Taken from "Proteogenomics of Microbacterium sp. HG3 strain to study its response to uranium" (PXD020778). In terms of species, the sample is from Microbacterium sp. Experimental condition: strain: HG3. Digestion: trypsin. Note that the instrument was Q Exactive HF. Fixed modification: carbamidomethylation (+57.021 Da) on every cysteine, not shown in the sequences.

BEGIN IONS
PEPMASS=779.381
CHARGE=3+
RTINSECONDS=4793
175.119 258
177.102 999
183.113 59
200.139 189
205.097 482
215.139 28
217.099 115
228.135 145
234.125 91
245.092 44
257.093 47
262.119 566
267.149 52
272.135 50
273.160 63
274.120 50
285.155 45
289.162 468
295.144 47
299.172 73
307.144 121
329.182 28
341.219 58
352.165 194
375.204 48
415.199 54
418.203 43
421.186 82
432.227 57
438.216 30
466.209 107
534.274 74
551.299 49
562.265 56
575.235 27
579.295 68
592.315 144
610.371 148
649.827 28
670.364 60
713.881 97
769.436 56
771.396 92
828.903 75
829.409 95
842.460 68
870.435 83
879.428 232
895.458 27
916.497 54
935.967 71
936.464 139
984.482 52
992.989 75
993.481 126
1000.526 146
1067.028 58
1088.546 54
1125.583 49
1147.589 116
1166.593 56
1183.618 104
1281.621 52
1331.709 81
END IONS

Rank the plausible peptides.
GFFNLTDDKDSYFVLRENR (confidence 99%)

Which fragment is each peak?
177.102 (a2) | 262.119 (internal-FN) | 205.097 (b2) | 289.162 (y2) | 175.119 (y1) | 879.428 (y14 2+) | 352.165 (b3) | 200.139 (internal-NL-CO) | 228.135 (internal-NL) | 592.315 (y9 2+) | 936.464 (y15 2+ isotope) | 466.209 (b4) | 1183.618 (y9) | 713.881 (y11 2+) | 829.409 (y13 2+ isotope) | 771.396 (y12 2+) | 234.125 (internal-FN-CO) | 828.903 (y13 2+) | 992.989 (y16 2+) | 935.967 (y15 2+) | 579.295 (b5) | 670.364 (y5-NH3) | 769.436 (y6-NH3) | 562.265 (b5-NH3) | 1166.593 (y9-NH3) | 916.497 (y7-NH3) | 1281.621 (y10-NH3) | 984.482 (y16-NH3 2+) | 267.149 (internal-FF-CO) | 272.135 (y2-NH3) | 551.299 (a5) | 375.204 (internal-FNL) | 295.144 (internal-FF) | 418.203 (y3) | 438.216 (a4) | 649.827 (y10 2+) | 215.139 (internal-LT) | 329.182 (internal-NLT)

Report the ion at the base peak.
The ion observed at m/z 177.102 is a2. It represents the first 2 residues (GF), charge 1+, minus CO.

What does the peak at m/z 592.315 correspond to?
The ion at m/z 592.315 is y9 2+, corresponding to the last 9 residues (SYFVLRENR), charge 2+.

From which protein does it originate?
Uncharacterized protein (NMQ05_08205, A0ACD4BA74, Microbacterium maritypicum), residues 135 to 153; it is shared, with other genes numbering 1.